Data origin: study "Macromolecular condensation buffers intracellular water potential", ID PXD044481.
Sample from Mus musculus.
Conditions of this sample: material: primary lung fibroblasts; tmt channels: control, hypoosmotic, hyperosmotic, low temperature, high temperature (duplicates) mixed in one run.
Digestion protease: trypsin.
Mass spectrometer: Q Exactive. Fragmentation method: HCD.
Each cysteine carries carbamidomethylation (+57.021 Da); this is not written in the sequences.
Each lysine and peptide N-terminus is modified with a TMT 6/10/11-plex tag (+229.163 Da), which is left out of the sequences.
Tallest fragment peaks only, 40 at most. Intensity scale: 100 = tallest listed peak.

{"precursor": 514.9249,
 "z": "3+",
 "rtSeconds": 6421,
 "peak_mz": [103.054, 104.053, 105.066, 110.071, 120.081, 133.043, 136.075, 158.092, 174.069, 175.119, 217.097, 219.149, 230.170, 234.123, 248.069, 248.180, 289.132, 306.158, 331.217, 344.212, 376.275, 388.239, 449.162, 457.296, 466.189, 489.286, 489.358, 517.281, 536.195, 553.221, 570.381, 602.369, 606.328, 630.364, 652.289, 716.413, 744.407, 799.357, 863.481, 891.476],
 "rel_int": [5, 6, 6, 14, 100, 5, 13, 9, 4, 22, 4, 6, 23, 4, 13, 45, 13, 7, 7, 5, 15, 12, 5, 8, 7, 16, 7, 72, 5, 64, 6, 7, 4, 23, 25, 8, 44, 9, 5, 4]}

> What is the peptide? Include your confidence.
TGELNFVSCMR
Match confidence: 0.99

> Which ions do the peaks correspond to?
imm(M) at 104.053; imm(F) at 120.081; imm(C(cam)) at 133.043; y1-NH3 at 158.092; y1 at 175.119; cleaved tag at 230.170; int. SC at 248.069; y2-NH3 at 289.132; y2 at 306.158; b1 at 331.217; b2 at 388.239; y3-NH3 at 449.162; y3 at 466.189; a3 at 489.286; b3 at 517.281; y4-NH3 at 536.195; y4 at 553.221; a4 at 602.369; b4 at 630.364; y5 at 652.289; a5 at 716.413; b5 at 744.407; y6 at 799.357; a6 at 863.481; b6 at 891.476